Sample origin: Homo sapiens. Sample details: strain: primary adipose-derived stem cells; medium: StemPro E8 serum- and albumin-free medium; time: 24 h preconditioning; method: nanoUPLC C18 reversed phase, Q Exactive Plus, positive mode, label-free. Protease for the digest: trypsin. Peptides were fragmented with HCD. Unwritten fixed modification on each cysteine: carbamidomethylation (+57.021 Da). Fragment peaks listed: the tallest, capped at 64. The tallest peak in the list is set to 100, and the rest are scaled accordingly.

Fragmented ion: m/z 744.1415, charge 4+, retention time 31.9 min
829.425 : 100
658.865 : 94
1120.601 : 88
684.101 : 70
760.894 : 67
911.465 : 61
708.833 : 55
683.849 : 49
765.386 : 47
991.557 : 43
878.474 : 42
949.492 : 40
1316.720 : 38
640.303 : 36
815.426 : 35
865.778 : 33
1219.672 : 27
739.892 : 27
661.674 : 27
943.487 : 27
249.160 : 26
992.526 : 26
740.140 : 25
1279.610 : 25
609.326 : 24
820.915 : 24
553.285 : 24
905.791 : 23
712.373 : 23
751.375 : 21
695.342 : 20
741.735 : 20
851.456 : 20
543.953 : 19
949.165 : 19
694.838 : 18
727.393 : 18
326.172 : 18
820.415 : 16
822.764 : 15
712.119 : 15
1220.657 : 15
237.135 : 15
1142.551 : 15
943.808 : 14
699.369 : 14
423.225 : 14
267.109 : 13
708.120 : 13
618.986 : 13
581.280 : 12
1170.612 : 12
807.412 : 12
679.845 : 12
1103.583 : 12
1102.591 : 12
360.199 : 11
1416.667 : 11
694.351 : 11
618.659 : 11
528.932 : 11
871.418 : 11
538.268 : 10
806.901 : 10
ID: KIHENEKRLEAGDHPVELLARDFEK (confident)
Calculated monoisotopic mass: 2972.5468 Da
Precursor error: -3.3 ppm
Explained intensity: 68%
Measured neutral mass: 2972.537 Da
Order not fixed by the main ion series: N5-E6, K7-D13, R21-D22, F23-K25
Fragment assignments:
829.425 : 100 [b(14)++]
658.865 : 94 [y(11)++]
1120.601 : 88 [y(9)+]
684.101 : 70 [y(23)++++ 13C]
760.894 : 67 [b(13)++]
911.465 : 61 [y(23)+++]
708.833 : 55 [?]
683.849 : 49 [y(23)++++]
765.386 : 47 [y(6)+]
991.557 : 43 [y(8)+]
878.474 : 42 [y(7)+]
949.492 : 40 [y(24)+++ 13C]
1316.720 : 38 [y(11)+]
640.303 : 36 [?]
815.426 : 35 [?]
865.778 : 33 [y(22)+++]
1219.672 : 27 [y(10)+]
739.892 : 27 [p-NH3++++]
661.674 : 27 [b(17)+++]
943.487 : 27 [?]
249.160 : 26 [?]
992.526 : 26 [?]
740.140 : 25 [p-NH3++++ 13C]
1279.610 : 25 [?]
609.326 : 24 [?]
820.915 : 24 [b(14)-NH3++]
553.285 : 24 [b(14)+++]
905.791 : 23 [?]
712.373 : 23 [y(24)++++ 13C]
751.375 : 21 [b(6)+]
695.342 : 20 [?]
741.735 : 20 [y(19)+++]
851.456 : 20 [?]
543.953 : 19 [?]
949.165 : 19 [y(24)+++]
694.838 : 18 [?]
727.393 : 18 [y(12)++]
326.172 : 18 [int. PVE]
820.415 : 16 [b(14)-H2O++]
822.764 : 15 [y(21)+++]
712.119 : 15 [y(24)++++]
1220.657 : 15 [?]
237.135 : 15 [?]
1142.551 : 15 [?]
943.808 : 14 [?]
699.369 : 14 [b(18)+++]
423.225 : 14 [y(3)+]
267.109 : 13 [int. HE]
708.120 : 13 [?]
618.986 : 13 [?]
581.280 : 12 [?]
1170.612 : 12 [?]
807.412 : 12 [?]
679.845 : 12 [?]
1103.583 : 12 [y(9)-NH3+]
1102.591 : 12 [y(9)-H2O+]
360.199 : 11 [?]
1416.667 : 11 [?]
694.351 : 11 [y(5)+]
618.659 : 11 [b(16)+++]
528.932 : 11 [?]
871.418 : 11 [?]
538.268 : 10 [?]
806.901 : 10 [?]